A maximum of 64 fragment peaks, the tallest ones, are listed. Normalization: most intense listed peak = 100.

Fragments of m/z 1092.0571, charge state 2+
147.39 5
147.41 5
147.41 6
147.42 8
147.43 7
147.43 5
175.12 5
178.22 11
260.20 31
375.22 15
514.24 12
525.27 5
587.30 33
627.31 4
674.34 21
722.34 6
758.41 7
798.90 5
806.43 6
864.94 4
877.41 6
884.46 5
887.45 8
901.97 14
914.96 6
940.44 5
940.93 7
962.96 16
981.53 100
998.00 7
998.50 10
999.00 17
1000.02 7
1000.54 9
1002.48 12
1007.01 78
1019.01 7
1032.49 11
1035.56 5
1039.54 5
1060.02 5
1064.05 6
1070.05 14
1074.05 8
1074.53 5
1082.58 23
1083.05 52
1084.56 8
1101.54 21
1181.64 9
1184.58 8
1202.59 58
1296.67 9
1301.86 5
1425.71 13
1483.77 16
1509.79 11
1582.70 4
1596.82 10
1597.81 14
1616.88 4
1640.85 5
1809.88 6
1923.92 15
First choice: GLPSTSSKEDVTPPLSPDDLK
Confidence in the match: high
Elemental formula: C94H155N23O36 | Error: -0.4 ppm | Matched intensity: 68% | Cleavages seen: 13 of 20 | Neutral mass: 2182.100 Da
Interpreted peaks: y2 +LK at 260.20, y3 +D at 375.22, y5 +PD at 587.30, y6 +S at 674.34, y9 +PPL at 981.53, y10 +T at 1082.58, y11 +V at 1181.64, y12 +D at 1296.67, y13 +E at 1425.71, y15 +SK at 1640.85, y17^2 +TS at 914.96, y19^2 +PS at 1007.01, b8 at 758.41, b9 +E at 887.45, b10 +D at 1002.48, b11 +V at 1101.54, b12 +T at 1202.59, b15 +PPL at 1509.79, b16 +S at 1596.82, b16^2 at 798.90, b19 +PDD at 1923.92, b20^2 +L at 1019.01, y19-H2O^2 at 998.00, b6-H2O at 525.27, b12-H2O at 1184.58, prec-H2O^2 at 1083.05, y19-H2O^2 isotope at 998.50, b16 isotope at 1597.81

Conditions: Experimental condition: run type: standard. Fragmentation by HCD. Source: synthetic peptides.